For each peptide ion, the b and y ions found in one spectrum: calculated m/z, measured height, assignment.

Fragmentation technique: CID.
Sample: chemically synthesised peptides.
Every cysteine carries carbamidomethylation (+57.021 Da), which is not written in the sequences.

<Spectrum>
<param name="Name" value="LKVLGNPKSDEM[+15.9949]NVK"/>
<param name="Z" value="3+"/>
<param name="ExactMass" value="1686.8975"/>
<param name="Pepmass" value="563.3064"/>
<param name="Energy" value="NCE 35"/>
<moz>242.186 256.184 341.255 454.339 507.260 526.809 532.258 589.280 617.790 636.302 674.332 722.456 723.867 771.403 787.914 838.361 1063.509</moz>
<height>10 1 5 3 1 3 3 1 11 3 39 1 100 3 5 5 2</height>
<label>"b2" "b5++" "b3" "b4" "y4" "b10++" "y9++" "y10++" "y11++" "y5" "y12++" "b7" "y13++" "b14++" "y14++" "y7" "y9"</label>
</Spectrum>

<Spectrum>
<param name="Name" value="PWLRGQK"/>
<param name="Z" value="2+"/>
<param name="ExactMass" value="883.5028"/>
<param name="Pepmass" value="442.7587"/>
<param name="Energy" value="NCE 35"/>
<moz>147.113 244.651 284.139 301.193 305.677 332.193 369.706 394.232 397.223 488.294 553.325 601.378 610.346 738.405 787.457</moz>
<height>7 3 43 2 1 7 18 28 9 14 8 100 4 35 35</height>
<label>"y1" "y4++" "b2" "y5++" "b5++" "y3" "b6++" "y6++" "b3" "y4" "b4" "y5" "b5" "b6" "y6"</label>
</Spectrum>

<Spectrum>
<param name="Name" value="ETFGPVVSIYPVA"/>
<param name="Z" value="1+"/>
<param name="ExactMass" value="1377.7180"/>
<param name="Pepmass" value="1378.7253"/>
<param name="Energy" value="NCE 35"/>
<moz>449.239 562.324 730.377 748.424 817.409 847.492 930.493 1001.567 1093.556 1148.635 1190.609 1289.678</moz>
<height>2 2 14 8 4 2 35 12 100 12 5 45</height>
<label>"y4" "y5" "b7" "y7" "b8" "y8" "b9" "y10" "b10" "y11" "b11" "b12"</label>
</Spectrum>

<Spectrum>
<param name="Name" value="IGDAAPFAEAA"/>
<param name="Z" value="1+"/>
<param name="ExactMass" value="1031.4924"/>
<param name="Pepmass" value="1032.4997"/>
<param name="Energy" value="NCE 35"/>
<moz>361.172 428.214 605.293 672.335 676.330 743.372 747.367 862.394 872.415 943.452</moz>
<height>1 2 100 7 11 24 4 5 64 92</height>
<label>"y4" "b5" "y6" "b7" "y7" "b8" "y8" "y9" "b9" "b10"</label>
</Spectrum>